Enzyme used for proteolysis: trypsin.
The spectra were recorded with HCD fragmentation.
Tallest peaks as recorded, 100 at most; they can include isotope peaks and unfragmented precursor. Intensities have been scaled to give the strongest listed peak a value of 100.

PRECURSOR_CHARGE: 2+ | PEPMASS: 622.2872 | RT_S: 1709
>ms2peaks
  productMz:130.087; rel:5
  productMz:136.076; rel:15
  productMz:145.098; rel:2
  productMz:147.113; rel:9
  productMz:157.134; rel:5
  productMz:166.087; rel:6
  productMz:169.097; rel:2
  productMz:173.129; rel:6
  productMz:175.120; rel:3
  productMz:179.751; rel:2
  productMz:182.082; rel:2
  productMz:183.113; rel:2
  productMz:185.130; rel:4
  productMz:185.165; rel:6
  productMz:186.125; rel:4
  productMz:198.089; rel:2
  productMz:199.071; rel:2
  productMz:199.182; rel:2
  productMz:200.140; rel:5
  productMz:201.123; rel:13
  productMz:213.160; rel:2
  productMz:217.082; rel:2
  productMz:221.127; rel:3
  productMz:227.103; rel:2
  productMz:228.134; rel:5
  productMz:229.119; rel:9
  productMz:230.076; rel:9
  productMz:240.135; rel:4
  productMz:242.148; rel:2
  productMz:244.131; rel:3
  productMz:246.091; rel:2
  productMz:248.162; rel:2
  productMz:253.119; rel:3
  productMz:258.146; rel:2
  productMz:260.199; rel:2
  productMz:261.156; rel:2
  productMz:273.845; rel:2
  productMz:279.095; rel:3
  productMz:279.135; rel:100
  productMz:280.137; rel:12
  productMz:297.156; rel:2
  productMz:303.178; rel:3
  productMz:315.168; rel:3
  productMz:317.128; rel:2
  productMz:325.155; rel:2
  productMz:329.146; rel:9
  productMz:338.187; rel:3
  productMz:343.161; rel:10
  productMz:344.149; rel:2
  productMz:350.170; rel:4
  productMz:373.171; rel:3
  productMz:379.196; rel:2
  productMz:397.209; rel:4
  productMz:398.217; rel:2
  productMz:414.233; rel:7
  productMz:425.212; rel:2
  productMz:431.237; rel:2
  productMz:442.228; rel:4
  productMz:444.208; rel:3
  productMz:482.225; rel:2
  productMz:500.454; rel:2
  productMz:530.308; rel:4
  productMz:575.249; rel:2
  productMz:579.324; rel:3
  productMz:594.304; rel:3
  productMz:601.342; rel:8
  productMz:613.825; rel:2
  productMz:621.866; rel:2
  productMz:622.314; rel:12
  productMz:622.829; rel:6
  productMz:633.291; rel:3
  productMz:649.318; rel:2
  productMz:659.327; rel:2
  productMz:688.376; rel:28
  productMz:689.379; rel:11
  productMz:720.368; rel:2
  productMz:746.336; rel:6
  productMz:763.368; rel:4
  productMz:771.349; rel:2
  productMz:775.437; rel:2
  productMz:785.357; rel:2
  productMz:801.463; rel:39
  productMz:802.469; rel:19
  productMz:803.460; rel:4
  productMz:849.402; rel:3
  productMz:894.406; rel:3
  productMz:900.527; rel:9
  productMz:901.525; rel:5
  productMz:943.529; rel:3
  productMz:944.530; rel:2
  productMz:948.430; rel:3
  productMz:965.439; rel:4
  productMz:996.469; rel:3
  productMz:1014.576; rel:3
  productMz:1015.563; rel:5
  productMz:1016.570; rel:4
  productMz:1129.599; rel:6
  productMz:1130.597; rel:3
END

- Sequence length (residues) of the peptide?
  10 amino acid residues.

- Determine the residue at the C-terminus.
  Y (tyrosine).

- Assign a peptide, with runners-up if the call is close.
  1) DKEYLNMAPY	99%

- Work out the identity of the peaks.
  - 136.076: imm Y
- 182.082: y1
- 227.103: b2-17
- 244.131: b2
- 279.135: y2
- 280.137: y2 M+1
- 317.128: internal-NMA
- 350.170: y3
- 373.171: b3
- 649.318: b5
- 746.336: b6-17
- 763.368: b6
- 894.406: b7
- 948.430: b8-17
- 965.439: b8

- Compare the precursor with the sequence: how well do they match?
  theoretical_mz=622.2868; error=+0.6 ppm.

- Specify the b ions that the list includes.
  b2, b3, b5, b6, b7 and b8.

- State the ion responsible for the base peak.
  Ion y2 is the peak at m/z 279.135: the last 2 residues (PY), charge 1+.

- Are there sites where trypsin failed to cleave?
  1; cleavage was missed after K2.